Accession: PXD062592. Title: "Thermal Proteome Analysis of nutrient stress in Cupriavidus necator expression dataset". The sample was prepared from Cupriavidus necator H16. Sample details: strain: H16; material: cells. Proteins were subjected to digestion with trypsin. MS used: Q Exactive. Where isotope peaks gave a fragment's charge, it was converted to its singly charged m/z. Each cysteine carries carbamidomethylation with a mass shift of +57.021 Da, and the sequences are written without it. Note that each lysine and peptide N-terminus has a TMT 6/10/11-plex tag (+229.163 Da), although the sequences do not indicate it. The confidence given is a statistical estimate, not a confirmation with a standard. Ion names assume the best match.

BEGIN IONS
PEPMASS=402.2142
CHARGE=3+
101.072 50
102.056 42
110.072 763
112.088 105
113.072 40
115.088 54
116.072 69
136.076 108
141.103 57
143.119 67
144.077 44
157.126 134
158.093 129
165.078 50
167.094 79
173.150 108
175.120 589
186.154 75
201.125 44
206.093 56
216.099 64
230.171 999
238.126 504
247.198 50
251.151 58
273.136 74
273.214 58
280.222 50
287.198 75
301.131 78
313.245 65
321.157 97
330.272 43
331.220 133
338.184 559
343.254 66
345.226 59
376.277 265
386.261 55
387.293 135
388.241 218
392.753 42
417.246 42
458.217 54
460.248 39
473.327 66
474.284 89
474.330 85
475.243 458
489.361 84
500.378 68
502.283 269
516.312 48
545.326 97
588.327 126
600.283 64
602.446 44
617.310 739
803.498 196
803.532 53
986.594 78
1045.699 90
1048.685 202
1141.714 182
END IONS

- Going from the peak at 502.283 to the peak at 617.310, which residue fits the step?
  The match is aspartate (D): gap 115.027, residue mass 115.027.

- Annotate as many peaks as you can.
  175.120: y(1) +R
338.184: y(2) +Y
475.243: y(3) +H
238.126: y(3)^2
588.327: y(4) +L
273.136: y(6)^3 +ND
331.220: b(1) +T
388.241: b(2) +G
502.283: b(3) +N
617.310: b(4) +D
158.093: y(1)-NH3
321.157: y(2)-NH3
458.217: y(3)-NH3
600.283: b(4)-NH3
251.151: internal LH
301.131: internal HY
110.072: imm. H
112.088: imm. R-NH3
136.076: imm. Y
230.171: tag ion

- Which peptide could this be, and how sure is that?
  TGNDLHYR
Posterior probability: 99%